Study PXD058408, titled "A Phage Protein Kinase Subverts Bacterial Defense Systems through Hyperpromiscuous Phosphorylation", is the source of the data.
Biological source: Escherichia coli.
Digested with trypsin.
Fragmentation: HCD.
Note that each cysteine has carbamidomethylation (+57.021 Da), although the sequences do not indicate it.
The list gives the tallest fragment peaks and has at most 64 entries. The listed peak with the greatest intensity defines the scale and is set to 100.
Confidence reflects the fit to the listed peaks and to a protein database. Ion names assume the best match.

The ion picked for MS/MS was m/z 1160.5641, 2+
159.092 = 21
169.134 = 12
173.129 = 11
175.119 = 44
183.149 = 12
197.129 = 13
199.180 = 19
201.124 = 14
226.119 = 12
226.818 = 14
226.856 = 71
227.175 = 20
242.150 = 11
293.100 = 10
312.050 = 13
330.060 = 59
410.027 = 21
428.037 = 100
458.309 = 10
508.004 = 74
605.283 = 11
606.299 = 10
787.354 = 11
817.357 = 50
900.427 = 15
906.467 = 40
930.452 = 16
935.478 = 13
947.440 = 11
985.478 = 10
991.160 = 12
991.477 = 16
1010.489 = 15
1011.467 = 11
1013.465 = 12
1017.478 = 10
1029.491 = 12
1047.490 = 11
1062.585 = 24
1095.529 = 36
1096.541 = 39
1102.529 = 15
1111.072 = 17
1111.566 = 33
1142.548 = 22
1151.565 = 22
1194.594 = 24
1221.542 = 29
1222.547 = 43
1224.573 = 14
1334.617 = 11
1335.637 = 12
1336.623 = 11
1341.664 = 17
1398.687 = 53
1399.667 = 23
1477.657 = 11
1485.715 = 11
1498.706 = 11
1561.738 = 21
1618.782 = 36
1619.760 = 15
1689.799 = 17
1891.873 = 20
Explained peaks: 175.119 y1, 199.180 a2, 227.175 b2, 458.309 y4, 935.478 y8, 1047.490 y19^2, 1095.529 y9, 1096.541 y9 13C, 1151.565 parent-18^2, 1194.594 y10, 1341.664 y11, 1398.687 y12, 1561.738 y13, 1618.782 y14, 1689.799 y15, 1891.873 y17
Interpretation: LLMASDAGYGFVCTFNDLVAR
Probability correct: 0.99
Calculated monoisotopic mass: 2319.1028 Da | Precursor error: +4.7 ppm | Cleavages seen: 12 of 20 | Source protein: DNA topoisomerase 4 subunit A (parC, P0AFI3) | Taxon: Escherichia coli | Measured neutral mass: 2319.114 Da | Residues whose order the peaks leave open: M3-A4, S5-D6, T14-D17, L18-A20